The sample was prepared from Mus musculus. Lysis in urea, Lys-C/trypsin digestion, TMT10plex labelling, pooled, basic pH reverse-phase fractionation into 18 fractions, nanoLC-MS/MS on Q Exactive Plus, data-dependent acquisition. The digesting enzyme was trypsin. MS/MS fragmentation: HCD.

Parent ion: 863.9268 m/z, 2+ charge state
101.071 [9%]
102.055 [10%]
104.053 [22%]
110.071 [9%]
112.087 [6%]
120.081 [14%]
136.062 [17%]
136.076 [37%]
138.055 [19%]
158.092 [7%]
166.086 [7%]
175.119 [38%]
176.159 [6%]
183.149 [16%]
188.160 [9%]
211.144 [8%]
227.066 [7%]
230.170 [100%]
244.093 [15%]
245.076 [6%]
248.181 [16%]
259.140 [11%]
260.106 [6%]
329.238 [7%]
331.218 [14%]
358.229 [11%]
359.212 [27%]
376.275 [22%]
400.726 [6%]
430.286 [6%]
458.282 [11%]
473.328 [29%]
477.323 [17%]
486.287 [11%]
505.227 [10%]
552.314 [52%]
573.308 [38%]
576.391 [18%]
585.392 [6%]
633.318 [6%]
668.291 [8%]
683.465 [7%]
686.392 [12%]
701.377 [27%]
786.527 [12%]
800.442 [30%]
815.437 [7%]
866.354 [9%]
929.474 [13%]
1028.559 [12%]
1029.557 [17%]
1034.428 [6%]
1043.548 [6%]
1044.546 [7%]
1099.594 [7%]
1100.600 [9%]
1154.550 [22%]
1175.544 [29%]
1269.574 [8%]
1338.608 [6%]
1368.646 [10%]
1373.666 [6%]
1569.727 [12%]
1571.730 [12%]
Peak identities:
ion	m/z
Imm-E	102.055
Imm-M	104.053
Imm-R-NH3	112.087
Imm-Y	136.076
y1-NH3	158.092
y1	175.119
cleaved tag	230.170
internal NE	244.093
y2-NH3	259.140
a1	331.218
b1	359.212
a2	430.286
b2	458.282
y4	552.314
b3	573.308
b4	686.392
b5	800.442
b6	929.474
y9	1154.550
b8	1175.544
y10	1269.574
b9	1338.608
y11	1368.646
Peptide matches:
- (+229.16)-EVDLNEMDYLTR (near certain, 99%)
Modifications: a TMT 6/10/11-plex tag on the N-terminus
Molecular formula: C71[13C]4H120N17[15N]O26S
Monoisotopic mass: 1725.8446 Da
Mass error: -3.2 ppm
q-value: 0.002
Source protein: Isopentenyl-diphosphate Delta-isomerase 1 (Idi1, P58044)
Order not shown by the fragments: M7-D8, L10-T11